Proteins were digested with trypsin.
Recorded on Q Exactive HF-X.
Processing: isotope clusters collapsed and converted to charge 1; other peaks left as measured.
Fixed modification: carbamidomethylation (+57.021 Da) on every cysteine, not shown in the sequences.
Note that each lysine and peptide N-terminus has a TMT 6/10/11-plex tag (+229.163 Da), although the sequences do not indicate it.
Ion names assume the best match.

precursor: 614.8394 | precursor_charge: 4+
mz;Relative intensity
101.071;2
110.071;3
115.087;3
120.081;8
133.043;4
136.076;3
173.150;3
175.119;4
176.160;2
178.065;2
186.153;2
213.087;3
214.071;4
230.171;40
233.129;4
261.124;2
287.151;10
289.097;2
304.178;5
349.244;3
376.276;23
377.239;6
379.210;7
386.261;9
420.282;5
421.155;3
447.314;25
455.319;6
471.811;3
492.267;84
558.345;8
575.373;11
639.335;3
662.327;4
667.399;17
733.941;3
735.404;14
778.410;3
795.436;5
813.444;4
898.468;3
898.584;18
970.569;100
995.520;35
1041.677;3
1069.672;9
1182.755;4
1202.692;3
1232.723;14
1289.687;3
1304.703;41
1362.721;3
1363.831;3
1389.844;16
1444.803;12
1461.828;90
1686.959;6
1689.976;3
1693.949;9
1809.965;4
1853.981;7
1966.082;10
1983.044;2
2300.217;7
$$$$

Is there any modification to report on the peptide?
Negative.

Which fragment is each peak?
- b8, 1461.828
- b2, 492.267
- tag ion, 230.171
- y6, 995.520
- y2, 447.314
- y1, 376.276
- int PKPD, 667.399
- b6-NH3, 1232.723
- y4, 735.404
- b8-NH3, 1444.803
- y3, 575.373
- Imm-F, 120.081
- y3-NH3, 558.345
- b1, 377.239
- int PK, 455.319
- b4, 795.436
- int FR, 304.178
- int PY-CO, 233.129
- Imm-C(cam), 133.043
- a1, 349.244
- int PYC, 421.155
- b3, 639.335
- b4-NH3, 778.410
- Imm-Y, 136.076
- y5, 898.468
- int PD, 213.087
- Imm-Q, 101.071
- int CQ, 289.097
- int PY, 261.124

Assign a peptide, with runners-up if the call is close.
FDFRPKPDPYCQAK
Conf.: confident

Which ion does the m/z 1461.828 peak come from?
At m/z 1461.828 the ion is b8, which denotes the first 8 residues (FDFRPKPD), charge 1+.

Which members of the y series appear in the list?
y1, y2, y3, y4, y5 and y6.

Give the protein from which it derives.
Bis(monoacylglycero)phosphate synthase CLN5 (CLN5, O75503), residues 60 to 73.